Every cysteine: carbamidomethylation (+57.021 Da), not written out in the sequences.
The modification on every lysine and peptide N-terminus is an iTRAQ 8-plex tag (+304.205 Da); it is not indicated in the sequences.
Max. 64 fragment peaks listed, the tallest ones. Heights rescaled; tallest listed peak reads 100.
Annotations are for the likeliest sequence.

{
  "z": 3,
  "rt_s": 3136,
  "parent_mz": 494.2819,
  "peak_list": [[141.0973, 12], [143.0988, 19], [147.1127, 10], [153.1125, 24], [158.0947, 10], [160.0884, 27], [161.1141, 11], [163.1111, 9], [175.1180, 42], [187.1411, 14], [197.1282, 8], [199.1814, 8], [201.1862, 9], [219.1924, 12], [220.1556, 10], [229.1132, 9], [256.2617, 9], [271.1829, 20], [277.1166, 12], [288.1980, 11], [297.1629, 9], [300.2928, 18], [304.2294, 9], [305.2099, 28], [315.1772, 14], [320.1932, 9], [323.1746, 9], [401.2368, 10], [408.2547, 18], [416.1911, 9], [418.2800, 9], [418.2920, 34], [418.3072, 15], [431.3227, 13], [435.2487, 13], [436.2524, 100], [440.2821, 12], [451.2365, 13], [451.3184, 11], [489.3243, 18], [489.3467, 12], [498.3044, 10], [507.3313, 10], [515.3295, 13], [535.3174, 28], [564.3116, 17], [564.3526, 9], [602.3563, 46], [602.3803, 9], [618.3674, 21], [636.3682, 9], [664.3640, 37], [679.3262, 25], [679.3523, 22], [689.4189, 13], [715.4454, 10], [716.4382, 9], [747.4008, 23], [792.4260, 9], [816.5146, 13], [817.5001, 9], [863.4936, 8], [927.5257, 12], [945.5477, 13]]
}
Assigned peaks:
y1 +R 175.1180
y3 +FE 451.2365
y4 +L 564.3116
y5 +D 679.3523
y6 +L 792.4260
b1 +L 418.2920
b2 +A 489.3243
b3 +E 618.3674
b4 +A 689.4189
y1-NH3 158.0947
intact tag 305.2099
Interpretation: LAEALDLFER [99%]
Modified residues: only the fixed ones | Molecular formula: C60[13C]7H109N16[15N]O20 | Mass error: -0.1 ppm | Share of listed intensity explained: 22% | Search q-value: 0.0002 | From protein: Pentatricopeptide repeat-containing protein 1, mitochondrial (Ptcd1, Q8C2E4) | Location: 150-159 | Order taken from the database: F8-E9
Probably co-isolated: MVETLSNLLR (3+), giving y4 515.3295, b2 535.3174, y5 602.3563, b3 664.3640, y6 715.4454

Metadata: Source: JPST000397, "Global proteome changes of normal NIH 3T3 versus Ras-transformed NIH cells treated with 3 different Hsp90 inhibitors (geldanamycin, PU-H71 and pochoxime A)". Organism: Mus musculus. Sample conditions: material: cultured fibroblast cells; time: 24 h treatment; medium: DMEM with 10% fetal bovine serum; mixed in run: normal NIH-3T3 and Ras-transformed NIH-3T3 cells treated with vehicle (DMSO), geldanamycin, PU-H71 or pochoxime A. Enzymatic digestion was performed using trypsin. The instrument was TripleTOF 5600.